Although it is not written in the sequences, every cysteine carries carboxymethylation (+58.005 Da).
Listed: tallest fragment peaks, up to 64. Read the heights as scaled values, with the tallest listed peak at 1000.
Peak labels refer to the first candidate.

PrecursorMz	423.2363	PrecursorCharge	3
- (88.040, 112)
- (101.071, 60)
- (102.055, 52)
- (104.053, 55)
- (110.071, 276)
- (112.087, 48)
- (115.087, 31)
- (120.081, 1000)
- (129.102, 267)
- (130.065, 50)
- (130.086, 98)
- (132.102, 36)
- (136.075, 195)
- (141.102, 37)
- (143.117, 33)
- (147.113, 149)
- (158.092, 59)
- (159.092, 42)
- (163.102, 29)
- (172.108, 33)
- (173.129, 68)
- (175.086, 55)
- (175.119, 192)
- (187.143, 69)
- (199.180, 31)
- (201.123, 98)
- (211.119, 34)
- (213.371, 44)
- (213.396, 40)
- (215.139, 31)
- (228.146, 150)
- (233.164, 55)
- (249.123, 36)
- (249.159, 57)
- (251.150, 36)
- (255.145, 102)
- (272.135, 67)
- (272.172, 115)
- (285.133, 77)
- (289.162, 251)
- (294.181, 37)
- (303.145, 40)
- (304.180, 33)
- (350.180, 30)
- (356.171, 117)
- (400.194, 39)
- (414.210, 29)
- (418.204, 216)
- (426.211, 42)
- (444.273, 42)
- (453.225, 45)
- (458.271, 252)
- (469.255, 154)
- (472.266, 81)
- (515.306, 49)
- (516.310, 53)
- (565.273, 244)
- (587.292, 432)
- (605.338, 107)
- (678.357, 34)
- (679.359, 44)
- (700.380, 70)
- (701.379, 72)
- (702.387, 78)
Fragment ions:
imm. H	110.071
imm. R-NH3	112.087
imm. F	120.081
y1-NH3	158.092
y1	175.119
y2-NH3	255.145
y2	272.172
b2	285.133
b3	356.171
y4	458.271
b4	469.255
y5	605.338
y6	702.387
Best hit: FHALPPFSVPR (confidence 99%)
Modifications: none; Theoretical neutral mass: 1266.6873 Da; Error: -0.2 ppm; Explained intensity: 39%; Cleavages seen: 8 of 10; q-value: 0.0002; Taxon: Callithrix jacchus; Neutral mass: 1266.687 Da; Order not shown by the fragments: F1-H2, S8-V9
Likely co-fragmented peptide: RAPFDLFENR (3+), giving b2 228.146, y2 289.162, y3 418.204, b4 472.266, y4 565.273, b5 587.292, y5 678.357, b6 700.380

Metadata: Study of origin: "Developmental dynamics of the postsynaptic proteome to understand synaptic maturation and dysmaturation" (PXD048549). The study covers Callithrix jacchus and Mus musculus. The proteins were cleaved with trypsin. The mass spectrometer used was Q Exactive HF-X, with HCD as the fragmentation method.